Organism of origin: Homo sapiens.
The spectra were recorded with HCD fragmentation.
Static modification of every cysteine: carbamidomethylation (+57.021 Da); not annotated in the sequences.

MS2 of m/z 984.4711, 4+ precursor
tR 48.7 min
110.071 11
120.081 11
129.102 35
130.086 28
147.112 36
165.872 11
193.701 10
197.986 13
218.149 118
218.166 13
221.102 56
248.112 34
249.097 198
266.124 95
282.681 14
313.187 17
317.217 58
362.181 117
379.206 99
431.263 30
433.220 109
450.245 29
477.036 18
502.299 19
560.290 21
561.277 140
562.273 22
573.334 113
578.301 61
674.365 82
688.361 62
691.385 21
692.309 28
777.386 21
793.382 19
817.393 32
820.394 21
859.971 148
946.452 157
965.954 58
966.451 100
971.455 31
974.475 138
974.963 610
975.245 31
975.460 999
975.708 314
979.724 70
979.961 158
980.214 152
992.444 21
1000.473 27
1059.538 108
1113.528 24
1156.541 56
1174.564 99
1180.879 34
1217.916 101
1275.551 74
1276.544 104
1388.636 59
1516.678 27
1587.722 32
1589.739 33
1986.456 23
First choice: M[+15.9949]MKNKQDSLQEYLERQHLAQLCDIEEDAANVAK
ID confidence: uncertain
Alternatives: MM[+15.9949]KNKQDSLQEYLERQHLAQLCDIEEDAANVAK - outside chance
Too few site-determining ions to place the modification firmly.
Assigned peaks, taking the likeliest candidate:
110.071: H immonium
129.102: y1-H2O
130.086: y1-NH3
147.112: y1
218.149: y2
313.187: int(LAQ)
317.217: y3
379.206: int(QHL)
431.263: y4
450.245: int(QHLA)
502.299: y5
573.334: y6
688.361: y7
777.386: b6
817.393: y8
946.452: y9
979.961: precursor-H2O 4+
980.214: precursor-NH3 4+
1059.538: y10
1156.541: y11-H2O
1174.564: y11